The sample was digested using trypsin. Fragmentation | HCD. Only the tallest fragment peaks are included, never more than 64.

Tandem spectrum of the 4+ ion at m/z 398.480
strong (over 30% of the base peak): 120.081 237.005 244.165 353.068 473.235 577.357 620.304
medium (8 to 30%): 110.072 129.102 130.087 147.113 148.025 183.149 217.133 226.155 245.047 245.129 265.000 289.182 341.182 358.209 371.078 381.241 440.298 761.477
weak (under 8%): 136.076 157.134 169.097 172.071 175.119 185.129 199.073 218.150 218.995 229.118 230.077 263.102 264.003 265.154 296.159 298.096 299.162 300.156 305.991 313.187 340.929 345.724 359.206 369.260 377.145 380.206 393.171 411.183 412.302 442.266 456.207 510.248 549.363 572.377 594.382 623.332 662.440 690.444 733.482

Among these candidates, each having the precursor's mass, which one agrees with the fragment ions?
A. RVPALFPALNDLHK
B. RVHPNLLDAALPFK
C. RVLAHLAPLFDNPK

C (RVLAHLAPLFDNPK). Compare the matched b and y ions: 1 for A, 2 for B and 13 for C.

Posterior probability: 0.90
Ion assignments: 110.072: Imm-H | 120.081: b2-NH3 2+ | 129.102: y1-H2O | 130.087: y1-NH3 | 147.113: y1 | 157.134: internal-LA-CO | 169.097: internal-AP | 185.129: internal-LA | 226.155: y2-H2O | 230.077: internal-DN | 244.165: y2 | 263.102: internal-FD | 289.182: b5 2+ | 341.182: y3-NH3 | 345.724: b6 2+ | 358.209: y3 | 369.260: b3 | 377.145: internal-FDN | 381.241: b7 2+ | 412.302: a4 | 440.298: b4 | 456.207: y4-NH3 | 473.235: y4 | 549.363: a5 | 577.357: b5 | 620.304: y5 | 690.444: b6 | 733.482: a7 | 761.477: b7